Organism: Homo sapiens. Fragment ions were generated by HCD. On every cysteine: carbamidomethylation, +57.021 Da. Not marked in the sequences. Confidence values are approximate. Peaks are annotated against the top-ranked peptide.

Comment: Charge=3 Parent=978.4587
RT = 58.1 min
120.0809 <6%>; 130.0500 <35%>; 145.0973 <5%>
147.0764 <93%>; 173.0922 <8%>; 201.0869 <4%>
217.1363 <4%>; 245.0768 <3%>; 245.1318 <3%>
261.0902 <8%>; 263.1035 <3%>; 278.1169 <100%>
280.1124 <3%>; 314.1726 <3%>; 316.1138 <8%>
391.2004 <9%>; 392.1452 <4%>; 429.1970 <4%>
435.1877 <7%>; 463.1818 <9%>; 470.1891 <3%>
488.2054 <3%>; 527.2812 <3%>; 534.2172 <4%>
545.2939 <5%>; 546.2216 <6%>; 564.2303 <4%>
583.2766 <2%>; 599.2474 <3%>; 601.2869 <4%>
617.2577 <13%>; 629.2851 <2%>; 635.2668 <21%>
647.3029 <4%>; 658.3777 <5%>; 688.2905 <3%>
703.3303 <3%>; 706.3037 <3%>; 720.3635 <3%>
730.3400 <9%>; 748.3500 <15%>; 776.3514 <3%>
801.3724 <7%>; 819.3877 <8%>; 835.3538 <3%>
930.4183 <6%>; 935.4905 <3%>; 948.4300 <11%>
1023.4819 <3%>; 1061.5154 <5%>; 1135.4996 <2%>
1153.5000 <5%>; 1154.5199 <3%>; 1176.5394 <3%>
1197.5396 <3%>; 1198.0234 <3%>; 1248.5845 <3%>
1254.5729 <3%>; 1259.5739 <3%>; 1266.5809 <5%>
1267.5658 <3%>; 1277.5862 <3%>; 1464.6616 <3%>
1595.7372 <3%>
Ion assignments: [(120.0809, "immonium F"), (130.0500, "y1-NH3"), (145.0973, "a2"), (147.0764, "y1"), (173.0922, "b2"), (201.0869, "internal EA"), (217.1363, "internal IM-CO"), (245.0768, "internal DE"), (245.1318, "internal IM"), (261.0902, "y2-NH3"), (263.1035, "internal FD"), (278.1169, "y2"), (314.1726, "internal EAI"), (316.1138, "internal DEA"), (391.2004, "y3"), (392.1452, "internal FDE"), (429.1970, "internal DEAI"), (435.1877, "b4"), (463.1818, "internal AFDE"), (546.2216, "b5-H2O"), (564.2303, "b5"), (617.2577, "b6-H2O"), (635.2668, "b6"), (730.3400, "b7-H2O"), (748.3500, "b7"), (801.3724, "b8-H2O"), (819.3877, "b8"), (930.4183, "b9-H2O"), (935.4905, "y8"), (948.4300, "b9"), (1061.5154, "b10"), (1176.5394, "b11"), (1259.5739, "b12-H2O"), (1277.5862, "b12")]
Shortlist:
- TAFDEAIAELDTLNEDSYKDSTLIMQ	near certain, 99%
Mods: none; Chemical formula: C126H197N29O49S; Calculated mass: 2932.3536 Da; Cleavages seen: 14 of 25; Protein match: 14-3-3 protein theta (YWHAQ, P27348); Neutral mass: 2932.354 Da